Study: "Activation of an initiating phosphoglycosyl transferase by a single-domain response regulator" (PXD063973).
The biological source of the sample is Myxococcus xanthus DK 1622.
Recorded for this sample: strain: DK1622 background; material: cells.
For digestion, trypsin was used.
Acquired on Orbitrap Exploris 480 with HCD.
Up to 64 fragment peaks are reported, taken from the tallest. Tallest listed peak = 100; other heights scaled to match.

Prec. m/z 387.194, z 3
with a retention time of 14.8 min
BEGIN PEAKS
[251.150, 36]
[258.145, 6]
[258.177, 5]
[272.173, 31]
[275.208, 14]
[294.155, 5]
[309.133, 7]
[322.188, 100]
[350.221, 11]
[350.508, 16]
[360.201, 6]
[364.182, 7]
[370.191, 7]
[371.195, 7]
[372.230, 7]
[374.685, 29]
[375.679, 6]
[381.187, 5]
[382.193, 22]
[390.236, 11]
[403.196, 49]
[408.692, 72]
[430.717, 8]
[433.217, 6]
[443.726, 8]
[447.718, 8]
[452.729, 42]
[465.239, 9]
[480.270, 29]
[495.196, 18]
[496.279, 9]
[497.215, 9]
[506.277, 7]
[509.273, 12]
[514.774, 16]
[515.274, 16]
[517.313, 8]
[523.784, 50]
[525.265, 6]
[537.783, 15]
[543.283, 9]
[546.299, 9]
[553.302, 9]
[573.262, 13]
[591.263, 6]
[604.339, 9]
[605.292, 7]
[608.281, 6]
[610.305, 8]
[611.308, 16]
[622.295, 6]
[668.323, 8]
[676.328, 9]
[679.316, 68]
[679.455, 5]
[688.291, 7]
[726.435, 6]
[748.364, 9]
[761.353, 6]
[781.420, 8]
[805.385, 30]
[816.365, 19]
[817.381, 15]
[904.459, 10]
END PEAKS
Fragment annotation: {"322.188": "y2 +FR", "622.295": "y5 +GQD", "679.316": "y6 +G", "408.692": "y7++ +H", "465.239": "y8++ +I", "514.774": "y9++ +V", "381.187": "prec-H2O+++", "350.221": "VIH internal", "515.274": "y9++ isotope"}
Putative peptide: MVIHGGQDFR (99%)
Formula: C50H78N16O14S
Calculated monoisotopic mass: 1158.5604 Da
Explained intensity: 29%
Source protein: Peptidase, S9C (Acylaminoacyl-peptidase) subfamily (MXAN_6601, Q1CY03)
Measured neutral mass: 1158.560 Da